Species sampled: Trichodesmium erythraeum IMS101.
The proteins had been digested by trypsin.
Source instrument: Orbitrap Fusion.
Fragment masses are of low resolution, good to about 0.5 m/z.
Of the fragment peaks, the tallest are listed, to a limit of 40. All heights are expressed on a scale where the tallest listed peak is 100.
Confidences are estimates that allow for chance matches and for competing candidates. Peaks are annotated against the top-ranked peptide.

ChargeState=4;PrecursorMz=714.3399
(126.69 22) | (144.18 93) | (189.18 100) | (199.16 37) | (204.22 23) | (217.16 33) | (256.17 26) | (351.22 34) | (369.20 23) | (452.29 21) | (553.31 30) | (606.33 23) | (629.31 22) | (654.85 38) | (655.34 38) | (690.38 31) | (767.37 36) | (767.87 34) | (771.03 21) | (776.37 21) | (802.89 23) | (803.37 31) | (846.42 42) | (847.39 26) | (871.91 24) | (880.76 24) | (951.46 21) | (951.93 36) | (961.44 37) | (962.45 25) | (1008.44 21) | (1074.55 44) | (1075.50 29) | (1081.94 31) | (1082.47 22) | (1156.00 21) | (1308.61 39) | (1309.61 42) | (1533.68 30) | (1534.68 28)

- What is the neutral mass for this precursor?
  (m/z − 1.00728) × 4 = 2853.330 Da.

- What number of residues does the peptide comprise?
  Its length is 26 residues.

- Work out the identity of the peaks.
  - 204.22: y2+ +GK
- 351.22: y3+ +F
- 452.29: y4+ +T
- 553.31: y5+ +T
- 690.38: y6+ +H
- 846.42: y8+ +GV
- 961.44: y9+ +D
- 1074.55: y10+ +L
- 606.33: y11++ +H
- 1308.61: y12+ +P
- 654.85: y12++
- 1533.68: y14+ +PQ
- 767.37: y14++
- 803.37: y15++ +A
- 871.91: y16++ +H
- 951.93: y17++ +C[+57.0215]
- 1008.44: y18++ +I
- 1081.94: y19++ +F
- 217.16: b2+ +DT
- 199.16: b2-H2O+
- 256.17: b3-H2O+
- 189.18: a2+
- 847.39: y8+ isotope
- 962.45: y9+ isotope
- 1075.50: y10+ isotope
- 1534.68: y14+ isotope

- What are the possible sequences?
  DTGGSQFFIC[+57.0215]HAPQPHLDGVHTTFGK (confidence 99%)

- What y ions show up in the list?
  y2, y3, y4, y5, y6, y8, y9, y10, y11, y12, y14, y15, y16, y17, y18 and y19.

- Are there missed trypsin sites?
  There are none.